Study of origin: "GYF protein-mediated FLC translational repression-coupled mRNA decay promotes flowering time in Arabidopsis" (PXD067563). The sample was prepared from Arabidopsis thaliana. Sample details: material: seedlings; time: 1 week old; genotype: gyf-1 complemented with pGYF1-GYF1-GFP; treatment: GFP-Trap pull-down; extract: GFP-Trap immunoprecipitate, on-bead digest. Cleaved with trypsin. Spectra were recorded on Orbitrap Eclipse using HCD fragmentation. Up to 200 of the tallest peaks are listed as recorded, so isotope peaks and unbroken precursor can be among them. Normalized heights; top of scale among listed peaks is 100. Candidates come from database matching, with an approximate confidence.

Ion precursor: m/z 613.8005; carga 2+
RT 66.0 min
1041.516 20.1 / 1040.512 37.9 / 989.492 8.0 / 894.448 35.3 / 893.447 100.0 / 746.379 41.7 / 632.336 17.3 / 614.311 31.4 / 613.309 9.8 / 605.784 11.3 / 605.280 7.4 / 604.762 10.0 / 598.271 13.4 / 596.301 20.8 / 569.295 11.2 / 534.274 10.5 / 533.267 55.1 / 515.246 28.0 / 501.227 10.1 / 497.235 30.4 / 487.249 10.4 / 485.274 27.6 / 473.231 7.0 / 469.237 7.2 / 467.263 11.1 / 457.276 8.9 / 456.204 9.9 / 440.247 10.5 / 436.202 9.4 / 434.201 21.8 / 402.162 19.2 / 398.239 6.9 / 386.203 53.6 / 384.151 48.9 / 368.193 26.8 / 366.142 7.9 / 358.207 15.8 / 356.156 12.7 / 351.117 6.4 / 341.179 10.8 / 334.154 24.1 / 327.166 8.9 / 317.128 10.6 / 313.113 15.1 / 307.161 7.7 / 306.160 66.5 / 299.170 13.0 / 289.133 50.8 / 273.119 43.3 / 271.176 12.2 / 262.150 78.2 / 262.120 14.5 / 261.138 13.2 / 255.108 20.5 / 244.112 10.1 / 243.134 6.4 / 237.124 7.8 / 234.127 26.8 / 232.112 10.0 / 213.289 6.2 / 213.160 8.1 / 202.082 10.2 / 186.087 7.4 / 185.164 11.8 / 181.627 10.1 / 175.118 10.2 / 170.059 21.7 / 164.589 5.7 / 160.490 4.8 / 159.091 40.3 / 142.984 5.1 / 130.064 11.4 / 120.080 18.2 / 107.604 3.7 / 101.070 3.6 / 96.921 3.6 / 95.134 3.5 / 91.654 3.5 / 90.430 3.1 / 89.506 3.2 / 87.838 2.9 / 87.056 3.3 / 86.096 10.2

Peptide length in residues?
The peptide is 10 residues long.

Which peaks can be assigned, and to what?
87.056  immonium N
120.080  immonium F
159.091  immonium W
175.118  y1+
262.150  y2+
306.160  a2+
307.161  a2+ M+1
334.154  b2+
434.201  y4+
533.267  y5+
534.274  y5+ M+1
605.280  precursor-NH3++
632.336  y6+
746.379  y7+
893.447  y8+
894.448  y8+ M+1
1040.512  y9+
1041.516  y9+ M+1

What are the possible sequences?
WFFNVVGDSR
Confidence: 99%
Lower-ranked matches: nothing close